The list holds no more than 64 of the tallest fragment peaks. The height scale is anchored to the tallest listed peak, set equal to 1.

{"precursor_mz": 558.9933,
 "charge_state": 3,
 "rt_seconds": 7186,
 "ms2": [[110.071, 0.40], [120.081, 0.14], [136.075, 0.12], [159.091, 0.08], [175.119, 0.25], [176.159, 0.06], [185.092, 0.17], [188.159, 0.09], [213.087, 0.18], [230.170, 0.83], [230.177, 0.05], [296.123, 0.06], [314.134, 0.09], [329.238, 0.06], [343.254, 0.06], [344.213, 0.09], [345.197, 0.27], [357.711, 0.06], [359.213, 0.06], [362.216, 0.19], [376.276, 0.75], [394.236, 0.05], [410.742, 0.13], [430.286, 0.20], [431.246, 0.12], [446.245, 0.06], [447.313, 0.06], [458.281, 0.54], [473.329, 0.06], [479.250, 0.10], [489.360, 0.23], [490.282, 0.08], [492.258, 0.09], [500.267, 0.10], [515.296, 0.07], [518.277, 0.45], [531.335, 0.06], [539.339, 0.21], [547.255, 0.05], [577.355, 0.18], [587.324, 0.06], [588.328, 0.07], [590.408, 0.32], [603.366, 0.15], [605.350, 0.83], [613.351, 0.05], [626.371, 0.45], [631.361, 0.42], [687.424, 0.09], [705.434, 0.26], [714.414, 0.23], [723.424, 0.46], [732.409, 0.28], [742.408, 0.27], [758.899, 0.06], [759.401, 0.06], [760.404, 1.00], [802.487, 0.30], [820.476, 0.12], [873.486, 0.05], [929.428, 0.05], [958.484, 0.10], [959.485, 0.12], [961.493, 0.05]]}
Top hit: [TMT6plex]-NSSLEIPDTLK[TMT6plex]
Confidence: very high, 99%
Mods: a TMT 6/10/11-plex tag on the N-terminus and a TMT 6/10/11-plex tag on K11; Calculated mass: 1673.9605 Da; Mass error: -1.5 ppm; Source protein: General transcription factor 3C polypeptide 1 (GTF3C1, A0A0B8RSV3); Protein's organism: Sus scrofa; Order not fixed by the main ion series: none
Assigned peaks:
185.092,internal PD-CO
213.087,internal PD
230.170,whole tag
296.123,internal PDT-H2O
314.134,internal PDT
344.213,b1
376.276,y1
431.246,b2
489.360,y2
490.282,a3
500.267,b3-H2O
518.277,b3
590.408,y3
603.366,a4
613.351,b4-H2O
631.361,b4
687.424,y4-H2O
705.434,y4
732.409,a5
760.404,b5
802.487,y5
873.486,b6

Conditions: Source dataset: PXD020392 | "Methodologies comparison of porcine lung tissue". This sample is of Sus scrofa domesticus origin. The sample: material: lung tissue; tmt mix: control and hydrogen sulfide inhalation lung samples; fraction: fraction 4. Digestion protease: trypsin. Measured on Orbitrap Fusion Lumos (HCD).